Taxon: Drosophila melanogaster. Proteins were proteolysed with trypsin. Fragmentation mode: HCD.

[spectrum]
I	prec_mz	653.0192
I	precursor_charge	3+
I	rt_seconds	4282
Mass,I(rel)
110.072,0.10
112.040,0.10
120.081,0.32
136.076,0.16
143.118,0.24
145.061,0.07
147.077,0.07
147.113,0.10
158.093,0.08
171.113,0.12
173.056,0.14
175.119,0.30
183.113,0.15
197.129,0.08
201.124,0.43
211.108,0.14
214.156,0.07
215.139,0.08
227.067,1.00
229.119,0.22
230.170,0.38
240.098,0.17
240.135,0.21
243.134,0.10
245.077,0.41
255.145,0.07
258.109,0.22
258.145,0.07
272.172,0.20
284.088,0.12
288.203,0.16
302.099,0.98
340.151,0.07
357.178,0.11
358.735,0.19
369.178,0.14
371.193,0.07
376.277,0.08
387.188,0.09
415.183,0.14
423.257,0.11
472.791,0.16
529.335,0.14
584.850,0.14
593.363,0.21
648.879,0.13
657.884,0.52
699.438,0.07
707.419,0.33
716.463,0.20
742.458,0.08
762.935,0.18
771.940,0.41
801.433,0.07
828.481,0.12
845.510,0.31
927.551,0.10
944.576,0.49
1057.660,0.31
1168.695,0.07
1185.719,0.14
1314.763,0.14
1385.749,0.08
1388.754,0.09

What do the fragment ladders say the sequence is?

The uncharged mass of the precursor at m/z 653.0192 (3+) is 1956.036 Da.

From the C-terminus, the y series, with water plus one proton (19.018) as its origin:
y1 175.119: +156.101 = R
y2 272.172: +97.053 = P
y4 716.463: +444.291 = perhaps K(+229.16) + S (order unknown)
y5 845.510: +129.047 = E
y6 944.576: +99.066 = V
y7 1057.660: +113.084 = L/I
y8 1185.719: +128.059 = Q
y9 1314.763: +129.044 = E
From: last y ion; to: whole peptide (MH+); difference: 642.28 = a gap of unknown composition

For the b series, read from the N-terminus and start from a proton (1.007):
b2 245.077: +244.070 = perhaps D + E, or M(+15.99) + P (order unknown)
b3 302.099: +57.022 = G
b4 415.183: +113.084 = L/I

Between the cleavages of b 415.183 and y 1314.763, by the precursor mass: 228.10 = perhaps D + L/I, or E + V, or M + P, or N + N (order unknown)

Result: [244.070]GL[228.10]EQLVE[444.291]PR, incomplete where a mass is shown. L is written for L/I.

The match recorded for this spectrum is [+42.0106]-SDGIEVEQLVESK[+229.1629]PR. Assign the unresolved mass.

The gap of 244.070 is [+42.0106]-SD, calculated 244.070.
The gap of 228.10 is EV, calculated 228.111.
The gap of 444.291 is SK[+229.1629], calculated 444.290.
Peptide mass: 1956.037 Da (calculated).

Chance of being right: 0.99
Peak identities:
227.067	b_2-H2O
302.099	b_3
657.884	y_9++
944.576	y_6
201.124	internal-EV-CO
245.077	b_2
771.940	y_11++
230.170	cleaved tag
707.419	y_10++
845.510	y_5
1057.660	y_7
175.119	y_1
143.118	internal-GI-CO
258.109	internal-EQ
229.119	internal-EV
593.363	y_8++
272.172	y_2
716.463	y_4
358.735	y_4++
762.935	y_11-H2O++
240.098	internal-EQ-H2O
472.791	y_6++
529.335	y_7++
173.056	internal-DG
415.183	b_4
1314.763	y_9
584.850	y_8-NH3++
1185.719	y_8
211.108	internal-EV-H2O
648.879	y_9-H2O++
171.113	internal-GI
828.481	y_12++
284.088	b_3-H2O
357.178	internal-VEQ
423.257	y_5++
927.551	y_6-NH3
243.134	internal-IE
387.188	a_4
215.139	internal-IE-CO
158.093	y_1-NH3
255.145	y_2-NH3
371.193	internal-EQL
1168.695	y_8-NH3
699.438	y_4-NH3
145.061	internal-DG-CO